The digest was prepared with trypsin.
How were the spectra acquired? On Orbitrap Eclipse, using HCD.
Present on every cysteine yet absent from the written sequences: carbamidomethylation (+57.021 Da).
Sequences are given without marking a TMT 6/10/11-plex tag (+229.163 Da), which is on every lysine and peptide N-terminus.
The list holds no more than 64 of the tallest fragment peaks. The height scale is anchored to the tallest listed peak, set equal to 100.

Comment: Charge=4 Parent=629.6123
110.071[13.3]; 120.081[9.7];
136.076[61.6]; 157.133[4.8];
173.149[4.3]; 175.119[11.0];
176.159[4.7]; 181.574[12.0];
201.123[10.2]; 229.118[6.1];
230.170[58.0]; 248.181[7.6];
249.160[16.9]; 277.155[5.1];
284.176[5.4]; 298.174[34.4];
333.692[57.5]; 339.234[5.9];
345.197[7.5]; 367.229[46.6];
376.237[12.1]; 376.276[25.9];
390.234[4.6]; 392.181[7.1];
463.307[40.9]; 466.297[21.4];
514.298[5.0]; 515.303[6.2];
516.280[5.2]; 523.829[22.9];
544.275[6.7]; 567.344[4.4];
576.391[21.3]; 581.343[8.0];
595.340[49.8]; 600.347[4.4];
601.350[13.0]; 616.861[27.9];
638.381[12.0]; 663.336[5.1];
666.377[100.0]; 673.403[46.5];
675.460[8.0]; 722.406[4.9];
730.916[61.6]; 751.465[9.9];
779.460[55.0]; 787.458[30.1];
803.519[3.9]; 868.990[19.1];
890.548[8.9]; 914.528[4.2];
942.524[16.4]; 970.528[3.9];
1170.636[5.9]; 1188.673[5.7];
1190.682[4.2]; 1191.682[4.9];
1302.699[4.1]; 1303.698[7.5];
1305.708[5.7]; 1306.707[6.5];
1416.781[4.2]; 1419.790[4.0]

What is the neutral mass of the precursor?
(m/z − 1.00728) × 4 = 2514.420 Da.

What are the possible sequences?
#1 HVEAIYIDIADRSQVLSK (0.99)

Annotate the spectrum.
110.07	H immonium
136.08	Y immonium
201.12	int LS
229.12	int VE
230.17	cleaved tag
249.16	int IY-CO
277.16	int IY
298.17	b3++
333.69	b4++
339.23	a1
367.23	b1
376.28	y1
390.23	b5++
392.18	int YID
463.31	y2
466.30	b2
523.83	y7++
567.34	a3
576.39	y3
581.34	y8++
595.34	b3
616.86	y9++
638.38	a4
666.38	b4
673.40	y10++
675.46	y4
722.41	y11-NH3++
730.92	y11++
751.47	a5
779.46	b5
787.46	y12++
803.52	y5
868.99	y13++
890.55	y6
914.53	a6
942.52	b6
970.53	b15++
1170.64	b8